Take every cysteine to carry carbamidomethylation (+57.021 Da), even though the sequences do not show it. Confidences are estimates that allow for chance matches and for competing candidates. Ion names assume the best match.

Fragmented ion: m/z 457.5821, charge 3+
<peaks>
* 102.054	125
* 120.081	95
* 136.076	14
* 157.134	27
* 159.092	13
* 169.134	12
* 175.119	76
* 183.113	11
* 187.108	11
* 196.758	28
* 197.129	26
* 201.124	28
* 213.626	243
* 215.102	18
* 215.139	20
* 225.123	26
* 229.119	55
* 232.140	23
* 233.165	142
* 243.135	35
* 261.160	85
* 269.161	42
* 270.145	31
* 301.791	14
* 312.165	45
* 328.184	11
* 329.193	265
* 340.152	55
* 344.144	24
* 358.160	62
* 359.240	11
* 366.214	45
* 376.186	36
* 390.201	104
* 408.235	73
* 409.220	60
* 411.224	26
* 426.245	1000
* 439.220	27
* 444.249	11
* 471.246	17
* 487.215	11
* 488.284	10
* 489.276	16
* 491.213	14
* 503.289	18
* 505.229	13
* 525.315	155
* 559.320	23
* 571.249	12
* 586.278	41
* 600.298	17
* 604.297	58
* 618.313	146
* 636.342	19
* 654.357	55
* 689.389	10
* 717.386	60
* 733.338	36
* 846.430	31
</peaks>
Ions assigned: y1 at 175.119 | y2 at 232.140 | y3 at 329.193 | y4 at 426.245 | y4++ at 213.626 | y5 at 525.315 | y6 at 654.357 | b2 at 261.160 | b3 at 390.201 | b4 at 503.289 | b5 at 618.313 | b6 at 717.386 | b7 at 846.430 | y3-NH3 at 312.165 | y4-H2O at 408.235 | y4-NH3 at 409.220 | y6-H2O at 636.342 | b5-H2O at 600.298 | a2 at 233.165 | a6 at 689.389 | internal-VP-CO at 169.134 | internal-DV-CO at 187.108 | internal-VP at 197.129 | internal-LD-CO at 201.124 | internal-DV at 215.102 | internal-IE-CO at 215.139 | internal-IE-H2O at 225.123 | internal-LD at 229.119 | internal-IE at 243.135 | internal-LDV at 328.184 | internal-ELD-H2O at 340.152 | internal-DVE at 344.144 | internal-ELD at 358.160 | internal-IELD at 471.246 | imm(E) at 102.054 | imm(F) at 120.081
Ranking:
1) FIELDVEVPPGR | 99%
Molecular formula: C63H99N15O19; Monoisotopic mass: 1369.7242 Da; Precursor mass error: +0.2 ppm; Organism: Sordaria macrospora; Stretches of unproven order: F1-I2

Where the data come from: The analysed material came from Sordaria macrospora. Recorded for this sample: strain: R19027 (wild type); genotype: wild type; genome: PRJNA391581; material: mycelium; time: 7 days; medium: BMM liquid medium; method: trypsin digestion, pH 8. Proteolysis: trypsin.